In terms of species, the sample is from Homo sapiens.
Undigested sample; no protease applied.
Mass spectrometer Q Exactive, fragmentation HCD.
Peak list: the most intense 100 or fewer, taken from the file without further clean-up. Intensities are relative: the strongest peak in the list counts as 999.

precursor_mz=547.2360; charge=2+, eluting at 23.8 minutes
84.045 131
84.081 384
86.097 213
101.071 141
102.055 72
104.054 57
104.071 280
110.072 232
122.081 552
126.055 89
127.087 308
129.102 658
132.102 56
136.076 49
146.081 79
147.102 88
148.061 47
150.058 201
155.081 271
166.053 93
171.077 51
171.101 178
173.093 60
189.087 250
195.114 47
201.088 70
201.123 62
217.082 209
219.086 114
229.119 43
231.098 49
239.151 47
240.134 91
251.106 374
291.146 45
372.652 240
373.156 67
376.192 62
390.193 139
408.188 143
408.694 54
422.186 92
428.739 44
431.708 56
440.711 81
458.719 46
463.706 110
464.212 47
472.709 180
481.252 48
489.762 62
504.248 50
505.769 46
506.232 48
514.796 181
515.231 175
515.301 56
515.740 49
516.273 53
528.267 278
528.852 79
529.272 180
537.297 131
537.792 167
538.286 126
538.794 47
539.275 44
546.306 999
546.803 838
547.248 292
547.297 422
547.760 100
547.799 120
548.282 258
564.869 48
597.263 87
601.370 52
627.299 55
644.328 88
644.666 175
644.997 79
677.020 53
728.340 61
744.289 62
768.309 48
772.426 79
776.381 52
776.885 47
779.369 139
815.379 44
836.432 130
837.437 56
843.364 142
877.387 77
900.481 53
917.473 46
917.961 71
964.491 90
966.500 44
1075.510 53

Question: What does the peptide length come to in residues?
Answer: Residue count: 9.

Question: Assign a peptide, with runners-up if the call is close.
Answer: SEKDHM[+15.9949]VTM
Posterior probability: 99%
Alternative assignments: none

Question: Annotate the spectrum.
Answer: 84.081 (immonium K-NH3), 251.106 (y2), 189.087 (a2), 372.652 (b6²⁺), 110.072 (immonium H), 217.082 (b2), 150.058 (y1), 472.709 (b8²⁺), 843.364 (b7), 779.369 (b7-CH4SO), 84.045 (immonium E-H2O), 463.706 (b8-H2O²⁺), 422.186 (b7²⁺), 597.263 (b5), 877.387 (y7), 102.055 (immonium E), 373.156 (b6²⁺ 13C), 104.054 (immonium M), 464.212 (b8-H2O²⁺ 13C)

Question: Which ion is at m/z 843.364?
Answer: The peak at m/z 843.364 comes from b7, that is, the first 7 residues (SEKDHMV), charge 1+.

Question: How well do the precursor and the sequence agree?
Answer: Computed m/z 547.2363, giving -0.5 ppm error.

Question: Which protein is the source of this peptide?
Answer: H/ACA ribonucleoprotein complex subunit DKC1 (DKC1, O60832), residues 255 to 263.

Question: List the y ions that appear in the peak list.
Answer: y1, y2 and y7.